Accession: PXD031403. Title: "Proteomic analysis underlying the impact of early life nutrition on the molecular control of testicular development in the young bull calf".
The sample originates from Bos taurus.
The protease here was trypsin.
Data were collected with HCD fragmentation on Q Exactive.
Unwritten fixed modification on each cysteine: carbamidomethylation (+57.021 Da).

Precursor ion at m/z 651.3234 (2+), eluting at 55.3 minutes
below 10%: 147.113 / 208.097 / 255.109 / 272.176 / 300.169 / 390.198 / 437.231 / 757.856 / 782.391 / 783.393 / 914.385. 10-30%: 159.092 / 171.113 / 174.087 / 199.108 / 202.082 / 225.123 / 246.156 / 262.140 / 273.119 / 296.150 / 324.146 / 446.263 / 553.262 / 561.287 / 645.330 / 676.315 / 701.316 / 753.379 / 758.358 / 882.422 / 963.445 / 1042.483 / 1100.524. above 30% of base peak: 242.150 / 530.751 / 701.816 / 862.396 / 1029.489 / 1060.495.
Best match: LQPTWN(+0.98)DLADK
Confidence in the match: secure, 99%
Elemental formula: C58H88N14O20 | Theoretical neutral mass: 1300.6299 Da | Intensity explained: 50% | Bond coverage: 8 of 10 | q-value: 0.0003
Matched peaks: 147.11 = y1, 262.14 = y2, 446.26 = y4, 561.29 = y5, 676.32 = y6, 862.40 = y7, 963.45 = y8, 1060.50 = y9, 530.75 = y9^2+, 242.15 = b2, 1042.48 = y9-H2O, 225.12 = b2-NH3, 171.11 = int PT-CO, 199.11 = int PT, 159.09 = W immonium